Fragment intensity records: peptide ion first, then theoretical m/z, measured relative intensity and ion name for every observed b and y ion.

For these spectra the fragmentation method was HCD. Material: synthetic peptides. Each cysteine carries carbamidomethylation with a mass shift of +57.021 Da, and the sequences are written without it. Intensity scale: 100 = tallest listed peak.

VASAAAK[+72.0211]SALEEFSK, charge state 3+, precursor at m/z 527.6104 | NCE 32
- 147.113 (100) (y1);
- 171.113 (73) (b2);
- 234.145 (35) (y2);
- 376.695 (7) (y6++);
- 381.213 (38) (y3);
- 400.219 (43) (b5);
- 412.213 (25) (y7++);
- 415.224 (16) (b9++);
- 471.256 (16) (b6);
- 555.787 (3) (y9++);
- 591.306 (7) (y10++);
- 639.298 (51) (y5);
- 671.372 (9) (b7);
- 674.343 (7) (b13++);
- 717.859 (5) (b14++);
- 752.383 (61) (y6);
- 823.420 (51) (y7);
- 910.452 (75) (y8);
- 942.525 (3) (b10);
- 1110.568 (10) (y9);
- 1181.605 (5) (y10);
- 1252.642 (3) (y11)

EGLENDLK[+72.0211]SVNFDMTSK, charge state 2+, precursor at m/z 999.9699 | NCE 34
- 147.113 (19) (y1);
- 187.071 (30) (b2);
- 234.145 (26) (y2);
- 300.155 (19) (b3);
- 335.193 (29) (y3);
- 429.198 (7) (b4);
- 466.233 (36) (y4);
- 581.260 (34) (y5);
- 658.268 (8) (b6);
- 728.328 (30) (y6);
- 771.352 (3) (b7);
- 842.371 (58) (y7);
- 941.440 (22) (y8);
- 1028.472 (100) (y9);
- 1228.588 (52) (y10);
- 1341.672 (18) (y11);
- 1456.699 (15) (y12);
- 1570.742 (10) (y13);
- 1699.784 (4) (y14)

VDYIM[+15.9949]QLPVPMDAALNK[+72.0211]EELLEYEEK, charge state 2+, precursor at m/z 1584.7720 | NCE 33
- 147.113 (22) (y1);
- 276.155 (22) (y2);
- 378.166 (100) (b3);
- 491.250 (75) (b4);
- 568.261 (28) (y4);
- 697.304 (36) (y5);
- 810.388 (32) (y6);
- 923.472 (27) (y7);
- 1052.515 (28) (y8)

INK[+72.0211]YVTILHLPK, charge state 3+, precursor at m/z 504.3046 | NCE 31
- 147.113 (25) (y1);
- 179.128 (1) (y3++);
- 214.629 (1) (b3++);
- 228.134 (35) (b2);
- 244.166 (100) (y2);
- 247.658 (17) (y4++);
- 304.200 (15) (y5++);
- 345.695 (1) (b5++);
- 357.250 (35) (y3);
- 360.742 (9) (y6++);
- 396.219 (5) (b6++);
- 411.266 (25) (y7++);
- 428.250 (60) (b3);
- 460.800 (12) (y8++);
- 494.309 (39) (y4);
- 542.332 (12) (y9++);
- 577.832 (2) (b9++);
- 591.314 (19) (b4);
- 607.393 (50) (y5);
- 642.390 (17) (y10++);
- 682.900 (2) (b11++);
- 690.382 (9) (b5);
- 699.411 (21) (y11++);
- 720.477 (27) (y6);
- 791.430 (6) (b6);
- 821.524 (61) (y7);
- 904.514 (3) (b7);
- 920.593 (33) (y8);
- 1017.598 (1) (b8);
- 1083.656 (28) (y9);
- 1154.657 (4) (b9)

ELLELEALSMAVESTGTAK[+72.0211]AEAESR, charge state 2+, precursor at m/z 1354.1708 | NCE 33
- 175.119 (26) (y1);
- 243.134 (51) (b2);
- 262.151 (45) (y2);
- 356.218 (19) (b3);
- 462.231 (28) (y4);
- 485.261 (32) (b4);
- 662.310 (39) (y6);
- 798.424 (49) (b7);
- 862.427 (25) (y7);
- 1091.533 (65) (y10);
- 1192.580 (43) (y11);
- 1279.612 (100) (y12);
- 1408.655 (81) (y13);
- 1507.724 (63) (y14);
- 1578.761 (88) (y15);
- 1709.801 (28) (y16);
- 1796.833 (78) (y17)

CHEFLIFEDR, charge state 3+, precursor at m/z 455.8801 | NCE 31
- 175.119 (24) (y1);
- 283.632 (7) (y4++);
- 290.146 (28) (y2);
- 298.097 (19) (b2);
- 340.174 (5) (y5++);
- 344.150 (1) (b5++);
- 419.188 (32) (y3);
- 427.139 (23) (b3);
- 566.257 (100) (y4);
- 574.208 (34) (b4);
- 603.301 (2) (y9++);
- 679.341 (17) (y5);
- 687.292 (55) (b5);
- 792.425 (1) (y6);
- 800.376 (13) (b6)

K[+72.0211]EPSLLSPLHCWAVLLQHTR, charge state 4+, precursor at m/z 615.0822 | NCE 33
- 138.413 (4) (y3+++);
- 175.119 (39) (y1);
- 181.100 (5) (y4+++);
- 207.116 (9) (y3++);
- 276.167 (23) (y2);
- 313.191 (11) (y8+++);
- 327.688 (11) (y5++);
- 330.166 (100) (b2);
- 384.230 (23) (y6++);
- 413.226 (49) (y3);
- 414.229 (15) (b7++);
- 469.283 (18) (y8++);
- 541.284 (97) (y4);
- 627.335 (10) (b5);
- 654.368 (83) (y5);
- 710.867 (8) (y11++);
- 740.419 (8) (b6);
- 760.882 (12) (b12++);
- 767.452 (79) (y6);
- 845.935 (7) (b14++);
- 866.521 (56) (y7);
- 937.558 (55) (y8);
- 1123.637 (53) (y9)

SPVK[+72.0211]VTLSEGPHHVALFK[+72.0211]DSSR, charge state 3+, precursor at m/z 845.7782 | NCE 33
- 175.119 (30) (y1);
- 185.092 (51) (b2);
- 284.160 (28) (b3);
- 349.183 (38) (y3);
- 464.210 (7) (y4);
- 484.277 (60) (b4);
- 583.345 (17) (b5);
- 616.325 (10) (y10++);
- 664.326 (11) (y5);
- 733.381 (12) (y12++);
- 761.892 (28) (y13++);
- 811.394 (20) (y6);
- 826.413 (11) (y14++);
- 869.929 (46) (y15++);
- 924.479 (21) (y7);
- 926.471 (29) (y16++);
- 976.995 (100) (y17++);
- 995.516 (69) (y8);
- 1026.529 (88) (y18++);
- 1094.584 (47) (y9);
- 1126.587 (50) (y19++);
- 1176.121 (16) (y20++);
- 1231.643 (45) (y10);
- 1368.702 (9) (y11);
- 1522.776 (10) (y13)